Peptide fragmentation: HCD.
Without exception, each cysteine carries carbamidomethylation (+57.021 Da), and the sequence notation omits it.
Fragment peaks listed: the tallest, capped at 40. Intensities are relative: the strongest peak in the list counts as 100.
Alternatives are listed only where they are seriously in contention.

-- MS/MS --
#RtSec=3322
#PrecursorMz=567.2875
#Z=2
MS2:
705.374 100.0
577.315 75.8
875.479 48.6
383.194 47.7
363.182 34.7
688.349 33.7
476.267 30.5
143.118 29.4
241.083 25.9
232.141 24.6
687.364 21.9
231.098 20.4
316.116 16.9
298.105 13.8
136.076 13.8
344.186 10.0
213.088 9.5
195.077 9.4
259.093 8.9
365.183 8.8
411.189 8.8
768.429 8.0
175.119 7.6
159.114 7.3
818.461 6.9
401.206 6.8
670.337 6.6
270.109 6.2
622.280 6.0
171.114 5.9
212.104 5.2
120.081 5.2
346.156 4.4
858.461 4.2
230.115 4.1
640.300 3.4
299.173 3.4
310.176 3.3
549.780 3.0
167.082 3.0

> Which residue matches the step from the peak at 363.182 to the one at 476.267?
gap=113.085; residue=leucine or isoleucine (L/I); residue mass=113.084

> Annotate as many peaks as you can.
  175.119 y1
  232.141 y2
  363.182 y3
  476.267 y4
  577.315 y5
  705.374 y6
  818.461 y7
  875.479 y8
  259.093 b2
  316.116 b3
  346.156 y3-NH3
  687.364 y6-H2O
  688.349 y6-NH3
  344.186 y6-H2O++
  858.461 y8-NH3
  241.083 b2-H2O
  298.105 b3-H2O
  411.189 b4-H2O
  640.300 b6-H2O
  231.098 a2
  143.118 GI-CO internal
  171.114 GI internal
  212.104 QT-H2O internal
  230.115 QT internal
  299.173 GIQ internal

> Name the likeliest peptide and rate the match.
EEGIQTLMGR (prob. 0.99)

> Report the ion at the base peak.
m/z 705.374: y6, the last 6 residues (QTLMGR), charge 1+.

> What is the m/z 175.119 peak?
The ion at m/z 175.119 is y1, corresponding to the last residue (R), charge 1+.

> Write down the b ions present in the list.
b2 and b3.